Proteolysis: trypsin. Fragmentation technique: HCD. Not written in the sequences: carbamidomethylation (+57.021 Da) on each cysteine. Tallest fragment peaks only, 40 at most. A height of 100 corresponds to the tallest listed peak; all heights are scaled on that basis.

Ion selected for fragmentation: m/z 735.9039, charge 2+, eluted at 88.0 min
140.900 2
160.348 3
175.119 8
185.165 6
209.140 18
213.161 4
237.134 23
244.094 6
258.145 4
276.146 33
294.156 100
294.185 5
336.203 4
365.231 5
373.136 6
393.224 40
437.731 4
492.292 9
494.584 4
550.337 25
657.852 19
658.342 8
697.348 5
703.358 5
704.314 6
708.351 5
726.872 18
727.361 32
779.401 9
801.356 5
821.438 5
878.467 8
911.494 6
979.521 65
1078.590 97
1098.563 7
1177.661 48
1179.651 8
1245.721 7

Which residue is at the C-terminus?
That is arginine (R).

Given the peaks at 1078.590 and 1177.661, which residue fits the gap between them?
With a residue mass of 99.068, valine (V) matches the gap of 99.071.

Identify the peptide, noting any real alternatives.
GVHVVTVNDYLVR 99%

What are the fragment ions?
175.119 y1
185.165 internal-LV-CO
209.140 internal-VH-CO
213.161 internal-LV
237.134 internal-VH
276.146 b3-H2O
294.156 b3
336.203 internal-VHV
365.231 a4
393.224 b4
492.292 b5
550.337 y4
657.852 y11²⁺
779.401 y6
878.467 y7
979.521 y8
1078.590 y9
1177.661 y10

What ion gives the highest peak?
That's b3 at m/z 294.156, in other words the first 3 residues (GVH), charge 1+.